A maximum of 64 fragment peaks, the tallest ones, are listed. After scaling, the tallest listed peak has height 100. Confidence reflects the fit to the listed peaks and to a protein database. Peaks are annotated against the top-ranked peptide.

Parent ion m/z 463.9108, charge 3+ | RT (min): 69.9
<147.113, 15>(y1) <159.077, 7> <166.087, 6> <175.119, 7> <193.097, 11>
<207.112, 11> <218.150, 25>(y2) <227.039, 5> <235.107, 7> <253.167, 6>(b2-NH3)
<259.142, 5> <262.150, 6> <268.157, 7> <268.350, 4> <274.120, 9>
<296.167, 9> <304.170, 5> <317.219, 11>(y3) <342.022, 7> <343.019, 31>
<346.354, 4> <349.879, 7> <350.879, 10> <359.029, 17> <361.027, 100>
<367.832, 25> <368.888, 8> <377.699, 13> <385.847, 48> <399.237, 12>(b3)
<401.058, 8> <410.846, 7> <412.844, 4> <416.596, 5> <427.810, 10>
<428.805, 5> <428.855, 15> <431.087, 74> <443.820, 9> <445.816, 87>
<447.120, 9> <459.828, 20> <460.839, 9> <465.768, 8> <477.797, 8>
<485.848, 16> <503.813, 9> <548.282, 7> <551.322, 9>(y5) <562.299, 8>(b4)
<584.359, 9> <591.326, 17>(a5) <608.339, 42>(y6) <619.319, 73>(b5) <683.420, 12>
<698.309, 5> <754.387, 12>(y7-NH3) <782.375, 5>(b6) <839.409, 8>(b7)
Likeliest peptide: LREYGYGSFVAK (99%)
Mods: none | Share of listed intensity explained: 25% | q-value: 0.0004 | Organism: Streptococcus pneumoniae

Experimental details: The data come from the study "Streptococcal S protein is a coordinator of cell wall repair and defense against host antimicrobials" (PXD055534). Species sampled: Streptococcus pneumoniae D39. Sample details: strain: D39; material: cell lysate; medium: C+Y medium; time: exponential phase (OD600 0.2); extract: GFP-Trap pull-down. Protein cleavage by trypsin. Acquisition instrument: Orbitrap Exploris 480.